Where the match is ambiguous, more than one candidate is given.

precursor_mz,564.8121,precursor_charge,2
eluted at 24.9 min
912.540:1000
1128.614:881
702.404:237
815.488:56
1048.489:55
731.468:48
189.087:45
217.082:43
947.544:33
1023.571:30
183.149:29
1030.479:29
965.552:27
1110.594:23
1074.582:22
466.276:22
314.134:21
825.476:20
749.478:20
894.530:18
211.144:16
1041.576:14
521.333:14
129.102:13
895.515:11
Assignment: SEPIHVRKY
ID confidence: confident
Next best: n/a
Elemental formula: C51H81N15O14
Bond coverage: 6 of 8
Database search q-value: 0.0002
Protein: Exonuclease 1 (EXO1, Q9UQ84)
Residues: 14-22
Residues the ladder does not order: H5-V6, R7-K8
Annotation: 183.149 internal PI-CO, 189.087 a2+, 211.144 internal PI, 217.082 b2+, 314.134 b3+, 466.276 y3+, 521.333 internal HVRK, 702.404 y5+, 731.468 internal PIHVRK, 815.488 y6+, 895.515 y7-NH3+, 912.540 y7+, 947.544 b8+, 1023.571 y8-H2O+, 1041.576 y8+, 1128.614 prec+

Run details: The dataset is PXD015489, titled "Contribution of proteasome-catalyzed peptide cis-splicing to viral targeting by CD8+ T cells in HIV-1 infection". Sample origin: Homo sapiens. The analysis was done without digesting the sample with a protease. Note that the instrument was Orbitrap Fusion Lumos.